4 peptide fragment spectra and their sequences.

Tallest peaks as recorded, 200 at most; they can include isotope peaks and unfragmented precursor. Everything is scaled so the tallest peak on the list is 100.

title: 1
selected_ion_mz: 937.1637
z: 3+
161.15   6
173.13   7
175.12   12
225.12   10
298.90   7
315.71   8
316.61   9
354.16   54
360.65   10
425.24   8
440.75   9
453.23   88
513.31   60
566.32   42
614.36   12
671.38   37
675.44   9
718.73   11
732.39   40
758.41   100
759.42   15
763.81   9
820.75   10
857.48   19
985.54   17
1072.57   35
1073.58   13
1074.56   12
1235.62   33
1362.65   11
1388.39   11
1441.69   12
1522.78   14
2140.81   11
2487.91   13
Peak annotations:
175.12	y1
513.31	y4
614.36	y5
671.38	y6
758.41	y7
857.48	y8
985.54	y9
1072.57	y10
1235.62	y11
1522.78	y14
225.12	b2-NH3
354.16	b3-NH3
453.23	b4-NH3
566.32	b5-NH3
Best match: QIEVLTTVANAFSSLYSQVSGTPLQR 90%
PTMs: none
Source protein: Protein ITPRID2 (ITPRID2, P28290)

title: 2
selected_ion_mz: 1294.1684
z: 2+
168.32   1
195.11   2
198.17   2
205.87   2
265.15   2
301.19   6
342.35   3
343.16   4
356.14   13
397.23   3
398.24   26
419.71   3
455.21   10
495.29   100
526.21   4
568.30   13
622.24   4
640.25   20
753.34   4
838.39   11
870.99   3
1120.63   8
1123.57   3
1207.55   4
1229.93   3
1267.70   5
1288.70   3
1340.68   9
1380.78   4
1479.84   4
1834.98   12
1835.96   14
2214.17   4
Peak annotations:
301.19	y3
398.24	y4
495.29	y5
1120.63	y11
1267.70	y12
1380.78	y13
1479.84	y14
1834.98	y17
526.21	b5
640.25	b7
753.34	b8
1207.55	b12
622.24	b7-H2O
195.11	PP internal
343.16	NLD internal
356.14	PEE internal
455.21	PEEV internal
568.30	PEEVL internal
Best match: [Gln->pyro-Glu]-QEGLDGGLPEEVLFGNLDLLPPPGK 90%
PTMs: cyclisation to pyroglutamate on the N-terminus
Source protein: Cell cycle and apoptosis regulator protein 2 (CCAR2, Q8N163)

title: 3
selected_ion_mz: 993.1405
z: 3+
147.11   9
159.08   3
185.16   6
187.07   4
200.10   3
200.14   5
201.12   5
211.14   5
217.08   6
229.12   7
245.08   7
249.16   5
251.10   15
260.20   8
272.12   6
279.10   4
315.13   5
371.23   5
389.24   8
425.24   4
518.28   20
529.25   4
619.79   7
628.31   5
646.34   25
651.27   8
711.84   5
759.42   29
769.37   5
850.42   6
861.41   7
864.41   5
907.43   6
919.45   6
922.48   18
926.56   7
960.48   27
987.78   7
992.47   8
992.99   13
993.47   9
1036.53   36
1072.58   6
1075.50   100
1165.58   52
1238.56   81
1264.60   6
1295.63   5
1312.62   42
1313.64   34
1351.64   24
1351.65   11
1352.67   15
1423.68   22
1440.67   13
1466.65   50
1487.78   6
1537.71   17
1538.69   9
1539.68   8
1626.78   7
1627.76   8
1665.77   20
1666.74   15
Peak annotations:
147.11	y1
260.20	y2
389.24	y3
518.28	y4
646.34	y5
759.42	y6
922.48	y7
1036.53	y8
1165.58	y9
1312.62	y10
1626.78	y13
245.08	b2
651.27	b5
861.41	b7
960.48	b8
1075.50	b9
1238.56	b10
619.79	b10++
1351.65	b11
1466.65	b12
1537.71	b13
769.37	b13++
1665.77	b14
371.23	y3-H2O
1295.63	y10-NH3
1423.68	y11-NH3
711.84	y11-H2O++
529.25	b9-H2O++
217.08	a2
159.08	DA-CO internal
187.07	DA internal
200.10	AQ internal
201.12	ID-CO internal
211.14	PI internal
229.12	ID internal
251.10	SY internal
279.10	DY internal
315.13	DAQ internal
425.24	PIVD internal
Best match: DESYRPIVDYIDAQFENYLQEELK 99%
PTMs: none
Source protein: Septin-8 (SEPTIN8, Q92599)

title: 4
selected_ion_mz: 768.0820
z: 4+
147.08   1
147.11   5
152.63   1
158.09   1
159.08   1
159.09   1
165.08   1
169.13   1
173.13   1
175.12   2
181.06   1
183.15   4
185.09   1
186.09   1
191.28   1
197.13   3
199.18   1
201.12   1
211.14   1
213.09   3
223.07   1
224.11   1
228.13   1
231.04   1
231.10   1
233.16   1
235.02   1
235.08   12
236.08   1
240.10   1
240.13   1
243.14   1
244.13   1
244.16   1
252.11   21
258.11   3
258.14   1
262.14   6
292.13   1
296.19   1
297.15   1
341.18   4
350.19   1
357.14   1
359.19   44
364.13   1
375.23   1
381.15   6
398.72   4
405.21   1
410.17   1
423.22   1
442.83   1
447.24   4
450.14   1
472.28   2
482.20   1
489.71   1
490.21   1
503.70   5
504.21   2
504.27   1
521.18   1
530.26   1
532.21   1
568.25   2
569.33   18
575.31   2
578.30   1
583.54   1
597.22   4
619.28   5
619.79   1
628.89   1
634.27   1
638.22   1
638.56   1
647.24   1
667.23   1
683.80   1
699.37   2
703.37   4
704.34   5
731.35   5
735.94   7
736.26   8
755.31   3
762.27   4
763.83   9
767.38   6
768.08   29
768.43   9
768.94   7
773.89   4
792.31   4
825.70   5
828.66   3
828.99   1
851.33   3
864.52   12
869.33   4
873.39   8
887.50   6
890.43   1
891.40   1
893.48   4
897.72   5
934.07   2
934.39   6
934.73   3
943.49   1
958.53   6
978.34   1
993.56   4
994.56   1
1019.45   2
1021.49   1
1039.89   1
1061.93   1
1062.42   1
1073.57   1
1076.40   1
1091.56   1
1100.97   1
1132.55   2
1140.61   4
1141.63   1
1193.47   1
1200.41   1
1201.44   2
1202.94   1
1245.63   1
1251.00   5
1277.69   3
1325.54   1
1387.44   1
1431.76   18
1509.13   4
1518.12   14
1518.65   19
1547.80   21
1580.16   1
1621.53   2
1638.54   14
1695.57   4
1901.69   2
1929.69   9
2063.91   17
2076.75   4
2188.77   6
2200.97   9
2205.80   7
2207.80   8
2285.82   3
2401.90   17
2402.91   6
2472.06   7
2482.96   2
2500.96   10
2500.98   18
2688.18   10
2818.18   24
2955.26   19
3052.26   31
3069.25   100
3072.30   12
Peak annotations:
147.11	y1
262.14	y2
359.19	y3
472.28	y4
569.33	y5
864.52	y8
993.56	y9
1140.61	y10
1277.69	y11
1431.76	y13
773.89	y14++
2063.91	y19
2200.97	y20
1100.97	y20++
2818.18	y27
2955.26	y28
252.11	b2
381.15	b3
482.20	b4
597.22	b5
869.33	b9
503.70	b10++
532.21	b11++
647.24	b13++
762.27	b15++
1638.54	b16
1695.57	b17
1929.69	b19
2076.75	b20
2205.80	b21
735.94	b21+++
2401.90	b23
2500.98	b24
1251.00	b24++
244.13	y2-H2O
341.18	y3-H2O
375.23	y7-H2O++
235.08	b2-NH3
364.13	b3-NH3
851.33	b9-H2O
638.22	b13-H2O++
1621.53	b16-NH3
2188.77	b21-NH3
2285.82	b22-NH3
2482.96	b24-H2O
224.11	a2
1901.69	a19
763.83	p-NH3++++
768.08	p++++
159.08	SA internal
169.13	PV-CO internal
183.15	PL-CO internal
185.09	PD-CO internal
197.13	PV internal
211.14	PL internal
213.09	PD internal
231.10	ET internal
296.19	PVV internal
423.22	PLPD internal
236.08	b2-NH3 M+1
736.26	b21+++ M+1
2402.91	b23 M+1
Best match: NHETDGGSAHGDDDDDGPHFEPVVPLPDK 99%
PTMs: none
Source protein: E3 SUMO-protein ligase RanBP2 (RANBP2, P49792)

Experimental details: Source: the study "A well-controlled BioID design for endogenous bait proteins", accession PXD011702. The specimen is from Homo sapiens. The proteins had been digested by trypsin. Which instrument? Q Exactive. Fragment m/z values are singly charged equivalents where a charge could be assigned, and as recorded otherwise.